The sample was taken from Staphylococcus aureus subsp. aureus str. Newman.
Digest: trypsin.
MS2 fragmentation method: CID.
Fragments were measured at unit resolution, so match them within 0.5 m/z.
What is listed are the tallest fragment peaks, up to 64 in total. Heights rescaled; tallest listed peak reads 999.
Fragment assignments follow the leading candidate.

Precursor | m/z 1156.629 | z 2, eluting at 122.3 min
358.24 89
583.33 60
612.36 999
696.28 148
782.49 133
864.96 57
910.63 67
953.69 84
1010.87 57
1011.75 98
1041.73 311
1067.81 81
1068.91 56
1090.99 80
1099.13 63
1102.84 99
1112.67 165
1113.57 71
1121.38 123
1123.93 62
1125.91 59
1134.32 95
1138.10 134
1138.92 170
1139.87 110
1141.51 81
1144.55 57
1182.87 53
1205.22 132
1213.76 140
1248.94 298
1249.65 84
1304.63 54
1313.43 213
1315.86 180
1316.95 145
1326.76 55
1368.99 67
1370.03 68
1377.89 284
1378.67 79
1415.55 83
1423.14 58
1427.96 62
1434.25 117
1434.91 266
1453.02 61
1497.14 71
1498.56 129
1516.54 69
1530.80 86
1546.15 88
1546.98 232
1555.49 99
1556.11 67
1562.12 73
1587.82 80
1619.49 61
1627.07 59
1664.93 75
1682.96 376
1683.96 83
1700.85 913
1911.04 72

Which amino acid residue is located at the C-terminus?
Arginine, written R.

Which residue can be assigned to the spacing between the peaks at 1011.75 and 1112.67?
The spacing comes out at 100.92. That corresponds to threonine (T), residue mass 101.05.

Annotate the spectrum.
612.36 = y5, 782.49 = y7, 910.63 = y8, 1011.75 = y9, 1112.67 = y10, 1213.76 = y11, 1326.76 = y12, 1427.96 = y13, 1627.07 = y15, 1530.80 = b14, 1587.82 = b15, 1700.85 = b16, 1911.04 = b18, 1682.96 = b16-H2O, 1113.57 = y10 iso1, 1683.96 = b16-H2O iso1

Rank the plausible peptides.
TNDELIAQTLTTTQGIPINIR
Chance of being right: 99%

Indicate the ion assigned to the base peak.
Ion y5 is the peak at m/z 612.36: the last 5 residues (PINIR), charge 1+.

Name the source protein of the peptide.
ATP-dependent helicase/deoxyribonuclease subunit B (addB, A6QFH7), residues 904 to 924.

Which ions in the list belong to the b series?
b14, b15, b16 and b18.